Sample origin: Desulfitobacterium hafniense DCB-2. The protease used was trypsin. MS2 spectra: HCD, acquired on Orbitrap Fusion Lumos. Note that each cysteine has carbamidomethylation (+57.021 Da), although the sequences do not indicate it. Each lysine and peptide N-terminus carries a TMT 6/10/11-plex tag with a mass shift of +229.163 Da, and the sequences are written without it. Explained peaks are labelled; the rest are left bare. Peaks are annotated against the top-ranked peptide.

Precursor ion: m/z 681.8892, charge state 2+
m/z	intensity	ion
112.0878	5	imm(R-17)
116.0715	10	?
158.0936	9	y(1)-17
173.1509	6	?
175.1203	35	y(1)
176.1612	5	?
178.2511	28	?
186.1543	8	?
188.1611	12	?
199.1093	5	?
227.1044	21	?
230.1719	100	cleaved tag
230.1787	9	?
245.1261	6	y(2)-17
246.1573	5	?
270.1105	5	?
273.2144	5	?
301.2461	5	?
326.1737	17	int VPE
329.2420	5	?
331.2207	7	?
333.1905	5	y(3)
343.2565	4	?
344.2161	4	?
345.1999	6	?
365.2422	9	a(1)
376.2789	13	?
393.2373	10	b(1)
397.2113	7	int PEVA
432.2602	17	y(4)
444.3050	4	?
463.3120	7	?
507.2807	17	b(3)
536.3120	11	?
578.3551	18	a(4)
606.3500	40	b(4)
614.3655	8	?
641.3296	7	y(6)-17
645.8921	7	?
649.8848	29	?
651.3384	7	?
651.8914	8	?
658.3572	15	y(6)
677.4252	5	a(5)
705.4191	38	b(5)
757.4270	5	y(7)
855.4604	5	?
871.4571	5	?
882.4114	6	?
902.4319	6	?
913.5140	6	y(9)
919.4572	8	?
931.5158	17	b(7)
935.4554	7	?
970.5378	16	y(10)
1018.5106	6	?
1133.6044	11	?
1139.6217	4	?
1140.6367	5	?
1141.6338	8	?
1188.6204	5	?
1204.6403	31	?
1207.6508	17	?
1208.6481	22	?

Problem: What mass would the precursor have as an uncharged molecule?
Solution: Computed: 1361.764 Da. Method: (m/z − 1.00728) × 2.

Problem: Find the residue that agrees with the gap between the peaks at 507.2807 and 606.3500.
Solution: The distance between the peaks is 99.0693, which fits the residue mass of valine (V), 99.0684.

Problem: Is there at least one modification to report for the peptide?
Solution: None to report.

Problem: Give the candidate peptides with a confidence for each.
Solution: YGGVVPEVASR, probability 99%

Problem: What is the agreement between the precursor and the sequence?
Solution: The error is +9.7 ppm, given a calculated m/z of 681.8826.